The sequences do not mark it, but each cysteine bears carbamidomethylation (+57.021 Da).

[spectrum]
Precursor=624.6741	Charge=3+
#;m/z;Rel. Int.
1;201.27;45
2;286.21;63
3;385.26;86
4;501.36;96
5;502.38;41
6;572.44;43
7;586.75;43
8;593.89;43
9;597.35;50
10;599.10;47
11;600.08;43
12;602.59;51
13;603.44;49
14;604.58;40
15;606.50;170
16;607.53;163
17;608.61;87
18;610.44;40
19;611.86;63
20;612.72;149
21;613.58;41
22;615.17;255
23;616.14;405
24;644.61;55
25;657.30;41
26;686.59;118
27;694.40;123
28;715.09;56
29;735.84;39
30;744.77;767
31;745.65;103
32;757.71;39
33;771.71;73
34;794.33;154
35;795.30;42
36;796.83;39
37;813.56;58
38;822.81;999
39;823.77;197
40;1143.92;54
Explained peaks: y5 501.36; y12^2+ 644.61; y14^2+ +TV 744.77; y15^2+ +V 794.33; y16^2+ +G 822.81; b3 +DLG 286.21; b4 +V 385.26; b11^2+ 572.44; b13^2+ +VE 686.59; b14^2+ +G 715.09; b15^2+ +L 771.71; a2 201.27; y5 13C 502.38
Leading candidate: DLGVTVDLSDKVEGLGVR
Confidence in the match: secure
PTMs: none | Formula: C80H138N22O29 | Precursor error: +0.2 ppm | Explained intensity: 51% | Bond coverage: 8 of 17 | Order not fixed by the main ion series: D1-L2, T5-V6, D7-K11, V12-E13, G16-R18

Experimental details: Taxon: Selaginella moellendorffii. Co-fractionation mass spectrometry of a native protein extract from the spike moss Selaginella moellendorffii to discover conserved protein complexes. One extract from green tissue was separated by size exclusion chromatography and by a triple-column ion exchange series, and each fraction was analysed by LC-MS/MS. The sample: run type: fraction series; material: green tissue; extract: native protein extract, size exclusion chromatography; fraction: SEC fraction 30. Protein cleavage by trypsin. The mass spectrometer used for acquisition was Orbitrap Fusion Lumos. Fragment masses are of low resolution, good to about 0.5 m/z.